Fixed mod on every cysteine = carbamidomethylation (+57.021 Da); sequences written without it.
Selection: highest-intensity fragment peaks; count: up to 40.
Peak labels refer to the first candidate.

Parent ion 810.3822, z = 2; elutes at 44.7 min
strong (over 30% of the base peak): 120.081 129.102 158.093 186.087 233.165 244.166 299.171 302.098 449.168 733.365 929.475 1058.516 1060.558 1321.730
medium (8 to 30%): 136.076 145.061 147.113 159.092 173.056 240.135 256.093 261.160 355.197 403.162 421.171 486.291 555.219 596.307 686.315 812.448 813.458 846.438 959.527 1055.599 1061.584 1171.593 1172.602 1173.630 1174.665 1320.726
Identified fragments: {"147.113": "y1 +K", "244.166": "y2 +P", "486.291": "y4 +LE", "929.475": "y8", "1058.516": "y9 +E", "1171.593": "y10 +I", "173.056": "b2 +N(deam)G", "302.098": "b3 +E", "449.168": "b4 +F", "129.102": "y1-H2O", "355.197": "y3-H2O", "145.061": "a2", "421.171": "a4", "233.165": "internal FI-CO", "261.160": "internal FI", "120.081": "F immonium", "159.092": "W immonium", "1172.602": "y10 M+1"}
Best match: N(deam)GEFIEGAWELEPK
Certainty: 0.98
Modifications: deamidation on N1
Calculated mass: 1618.7515 Da
Error: -1.0 ppm
Matched intensity: 52%
Bond coverage: 8 of 13
From protein: DNA polymerase III subunit alpha (dnaE, P56157)
Protein positions: 501-514
Order not shown by the fragments: N1-G2, G7-E10, L11-E12

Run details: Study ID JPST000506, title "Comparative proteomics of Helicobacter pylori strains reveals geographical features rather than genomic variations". The sample: organism: Helicobacter pylori. Proteins were cut into peptides with trypsin.